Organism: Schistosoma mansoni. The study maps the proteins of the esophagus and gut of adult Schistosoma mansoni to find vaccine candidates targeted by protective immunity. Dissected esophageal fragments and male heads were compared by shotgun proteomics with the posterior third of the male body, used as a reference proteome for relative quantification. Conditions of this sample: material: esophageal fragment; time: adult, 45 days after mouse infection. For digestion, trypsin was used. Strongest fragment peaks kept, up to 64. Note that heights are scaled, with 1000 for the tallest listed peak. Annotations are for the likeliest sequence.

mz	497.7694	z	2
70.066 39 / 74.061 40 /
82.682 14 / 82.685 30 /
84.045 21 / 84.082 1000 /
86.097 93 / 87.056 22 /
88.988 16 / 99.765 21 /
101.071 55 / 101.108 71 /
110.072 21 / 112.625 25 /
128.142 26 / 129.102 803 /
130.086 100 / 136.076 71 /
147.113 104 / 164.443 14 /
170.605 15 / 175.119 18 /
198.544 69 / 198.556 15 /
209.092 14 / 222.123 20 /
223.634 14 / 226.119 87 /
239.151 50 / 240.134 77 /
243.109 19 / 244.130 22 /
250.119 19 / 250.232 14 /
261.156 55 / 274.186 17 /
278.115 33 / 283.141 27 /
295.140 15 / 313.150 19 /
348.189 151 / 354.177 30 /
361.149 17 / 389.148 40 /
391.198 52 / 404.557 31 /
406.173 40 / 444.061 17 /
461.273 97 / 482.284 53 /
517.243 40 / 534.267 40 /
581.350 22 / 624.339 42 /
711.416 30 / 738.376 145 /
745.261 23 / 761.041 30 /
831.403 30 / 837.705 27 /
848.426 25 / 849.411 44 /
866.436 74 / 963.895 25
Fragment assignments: 84.045 Q-NH3 immonium; 84.082 K-NH3 immonium; 86.097 L/I immonium; 87.056 N immonium; 101.071 Q immonium; 101.108 a1; 129.102 y1-H2O; 130.086 y1-NH3; 136.076 Y immonium; 147.113 y1; 239.151 b2-H2O; 240.134 b2-NH3; 244.130 y2-NH3; 261.156 y2; 348.189 y3; 354.177 b3-NH3; 391.198 internal NYL; 406.173 internal QNY; 461.273 y4; 517.243 b4-NH3; 534.267 b4; 624.339 y5; 738.376 y6; 831.403 b7-NH3; 848.426 b7; 849.411 y7-NH3; 866.436 y7
Putative IDs: {"KQNYLSNK": 0.99}
Theoretical neutral mass: 993.5243 Da; Error: -0.1 ppm; Share of listed intensity explained: 77%; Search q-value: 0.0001; Residues whose order the peaks leave open: none